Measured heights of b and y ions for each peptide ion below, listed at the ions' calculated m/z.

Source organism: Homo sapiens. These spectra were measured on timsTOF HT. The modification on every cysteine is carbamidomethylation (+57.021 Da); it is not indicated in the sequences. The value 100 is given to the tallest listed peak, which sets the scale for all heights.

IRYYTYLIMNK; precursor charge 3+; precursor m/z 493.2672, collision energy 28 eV
261.156	52	y2
270.192	61	b2
309.686	66	y5++
349.187	50	b5++
392.196	75	y3
433.256	100	b3
505.280	56	y4
596.319	39	b4
618.364	55	y5
697.367	71	b5
781.428	56	y6
860.430	96	b6
973.514	19	b7

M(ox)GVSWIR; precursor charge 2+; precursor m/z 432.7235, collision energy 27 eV
205.064	52	b2
288.203	82	y2
474.282	42	y3
561.314	100	y4
660.383	42	y5
717.404	38	y6

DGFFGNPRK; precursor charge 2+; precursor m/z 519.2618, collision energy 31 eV
320.124	21	b3
400.267	16	y3
514.310	24	y4
571.331	100	y5
718.399	87	y6
865.468	25	y7
891.411	15	b8
922.489	24	y8

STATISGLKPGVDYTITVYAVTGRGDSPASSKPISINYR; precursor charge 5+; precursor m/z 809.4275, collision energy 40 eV
361.172	53	b4
474.256	100	b5
565.309	67	y4
582.822	46	y10++
652.341	57	y5
765.425	71	y6
862.478	77	y7
1038.545	36	y20++
1077.605	63	y9
1169.611	93	y22++
1327.201	57	y25++

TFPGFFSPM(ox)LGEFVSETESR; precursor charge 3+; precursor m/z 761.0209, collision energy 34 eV
249.123	14	b2
262.151	5	y2
391.194	7	y3
404.196	6	y7++
477.730	13	y8++
492.241	16	y4
542.251	12	y9++
550.266	7	b5
570.762	6	y10++
621.284	33	y5
627.304	4	y11++
697.334	7	b6
708.316	100	y6
749.348	32	y13++
784.366	16	b7
792.864	6	y14++
807.384	50	y7
866.398	8	y15++
939.933	4	y16++
954.453	23	y8
968.443	10	y17++
1016.970	32	y18++
1028.455	17	b9
1083.495	14	y9
1140.517	22	y10
1141.539	8	b10
1198.560	5	b11
1253.601	8	y11
1327.603	11	b12
1400.636	5	y12
1474.671	6	b13
1497.689	10	y13

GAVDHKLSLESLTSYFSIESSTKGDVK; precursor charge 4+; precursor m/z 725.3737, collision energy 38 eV
246.181	75	y2
343.161	27	b4
418.230	57	y4
461.261	71	b9++
480.220	100	b5
525.783	81	b10++
532.285	65	y10++
546.325	27	y5
569.299	50	b11++
575.801	44	y11++
608.315	43	b6
647.372	39	y6
649.335	35	y12++
676.364	73	b13++
719.880	29	b14++
721.399	27	b7
730.867	89	y13++
734.404	37	y7
774.383	48	y14++
808.431	23	b8
821.436	29	y8
824.907	63	y15++
924.965	24	y17++
950.479	63	y9
1039.526	37	b19++
1050.558	20	b10
1063.563	28	y10
1089.544	35	y20++
1137.590	39	b11
1150.595	70	y11
1250.674	36	b12
1297.663	19	y12
1351.722	19	b13

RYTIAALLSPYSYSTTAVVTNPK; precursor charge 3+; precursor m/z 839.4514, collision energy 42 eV
244.166	10	y2
303.174	26	b5++
320.172	10	b2
338.692	20	b6++
358.208	5	y3
395.235	26	b7++
451.777	19	b8++
459.256	24	y4
495.293	27	b9++
534.303	10	b4
543.819	16	b10++
558.325	19	y5
605.341	29	b5
625.351	14	b11++
657.393	44	y6
668.867	15	b12++
676.378	100	b6
715.862	7	y13++
728.430	27	y7
764.388	22	y14++
789.462	72	b7
793.914	15	b14++
807.904	7	y15++
829.478	31	y8
844.438	12	b15++
902.546	54	b8
930.481	25	b17++
930.525	12	y9
989.578	69	b9
1017.557	28	y10
1086.631	9	b10
1180.621	7	y11
1180.623	7	y22++
1185.621	8	b22++
1249.694	6	b11
1267.653	12	y12
1336.726	6	b12
1430.716	7	y13
1499.789	9	b13
1527.769	8	y14
1614.801	6	y15

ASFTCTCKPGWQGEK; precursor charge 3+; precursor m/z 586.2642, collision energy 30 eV
401.198	81	y7++
407.193	42	b4
595.785	83	y10++
647.315	59	y5
675.800	92	y11++
704.336	53	y6
726.324	96	y12++
799.858	92	y13++
801.389	83	y7
843.374	100	y14++
929.484	63	y8

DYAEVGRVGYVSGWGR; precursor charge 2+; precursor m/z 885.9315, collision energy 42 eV
279.098	100	b2
418.220	75	y3
479.177	54	b4
562.273	60	y5
578.246	58	b5
791.368	29	b7
881.426	58	y8
980.495	45	y9
1110.521	65	b10
1209.590	54	b11
1353.643	47	b13

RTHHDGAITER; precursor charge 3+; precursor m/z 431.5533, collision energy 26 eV
352.665	100	b6++
388.183	80	b7++
395.215	86	b3
405.209	86	y3
518.293	37	y4
532.274	30	b4
589.330	52	y5
646.352	81	y6
761.379	33	y7

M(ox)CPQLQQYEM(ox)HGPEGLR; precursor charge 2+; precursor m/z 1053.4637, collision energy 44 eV
308.073	60	b2
533.185	75	b4
571.320	61	y5
628.341	100	y6
646.269	40	b5
765.400	36	y7
774.327	40	b6
902.386	57	b7
1041.478	46	y9
1065.449	56	b8
1194.492	77	b9
1204.542	45	y10
1460.659	36	y12